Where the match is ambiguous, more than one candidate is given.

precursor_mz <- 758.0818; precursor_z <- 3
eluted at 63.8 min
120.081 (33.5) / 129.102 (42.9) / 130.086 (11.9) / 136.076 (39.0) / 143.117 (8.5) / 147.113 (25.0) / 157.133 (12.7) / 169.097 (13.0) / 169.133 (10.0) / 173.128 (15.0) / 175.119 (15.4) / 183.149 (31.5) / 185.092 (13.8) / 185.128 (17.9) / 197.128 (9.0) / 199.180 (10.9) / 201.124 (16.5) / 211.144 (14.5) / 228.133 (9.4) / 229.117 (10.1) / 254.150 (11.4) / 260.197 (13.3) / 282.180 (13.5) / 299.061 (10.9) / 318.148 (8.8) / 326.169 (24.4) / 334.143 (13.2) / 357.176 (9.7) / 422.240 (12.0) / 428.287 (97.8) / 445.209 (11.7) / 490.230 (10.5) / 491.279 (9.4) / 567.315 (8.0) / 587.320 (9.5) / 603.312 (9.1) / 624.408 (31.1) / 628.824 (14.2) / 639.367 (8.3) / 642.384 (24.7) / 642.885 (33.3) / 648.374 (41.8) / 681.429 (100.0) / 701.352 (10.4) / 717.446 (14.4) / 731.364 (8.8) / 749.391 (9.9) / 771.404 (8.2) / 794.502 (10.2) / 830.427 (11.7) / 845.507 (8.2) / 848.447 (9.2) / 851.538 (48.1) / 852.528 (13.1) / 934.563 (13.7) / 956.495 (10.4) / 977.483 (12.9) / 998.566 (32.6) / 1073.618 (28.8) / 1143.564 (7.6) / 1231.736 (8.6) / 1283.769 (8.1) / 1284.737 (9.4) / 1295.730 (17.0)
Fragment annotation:
m/z 147.11: y1 +K
m/z 260.20: y2 +I
m/z 428.29: y4 +PA
m/z 624.41: y6 +PV
m/z 681.43: y7 +G
m/z 794.50: y8 +I
m/z 851.54: y9 +G
m/z 998.57: y10 +M(+15.99)
m/z 1295.73: y13 +PSI
m/z 648.37: y13(2+)
m/z 185.13: b2 +IA
m/z 749.39: b8
m/z 848.45: b9 +V
m/z 977.48: b10 +E
m/z 129.10: y1-H2O
m/z 130.09: y1-NH3
m/z 491.28: y10-NH3(2+)
m/z 1231.74: y13-CH4SO
m/z 639.37: y13-H2O(2+)
m/z 254.15: b3-H2O
m/z 603.31: b6-H2O
m/z 731.36: b8-H2O
m/z 830.43: b9-H2O
m/z 1143.56: b12-H2O
m/z 157.13: a2
m/z 169.10: int PA
m/z 169.13: int PV-CO
m/z 173.13: int SI-CO
m/z 185.09: int PS
m/z 197.13: int PV
m/z 201.12: int SI
m/z 228.13: int VAG
m/z 229.12: int VE
m/z 282.18: int PAI
m/z 318.15: int IM(+15.99)G
m/z 326.17: int VEP
m/z 357.18: int AGVE
m/z 445.21: int PSIM(+15.99)
m/z 136.08: Y immonium
Potential peptides:
* IASYSVAGVEPSIM(+15.99)GIGPVPAIK, probability 99%
PTMs: oxidation on M14
Molecular formula: C103H170N24O31S
Calculated monoisotopic mass: 2271.2185 Da
Mass error: +2.2 ppm
Backbone bonds with an ion: 12 of 22
Protein: 3-ketoacyl-CoA thiolase, mitochondrial (Acaa2, A0A2B4REQ7)
Location: 281-303
Protein's organism: Stylophora pistillata

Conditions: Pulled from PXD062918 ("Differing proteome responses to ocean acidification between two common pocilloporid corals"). This one is from Stylophora pistillata. Enzyme: trypsin. Dissociation method: HCD.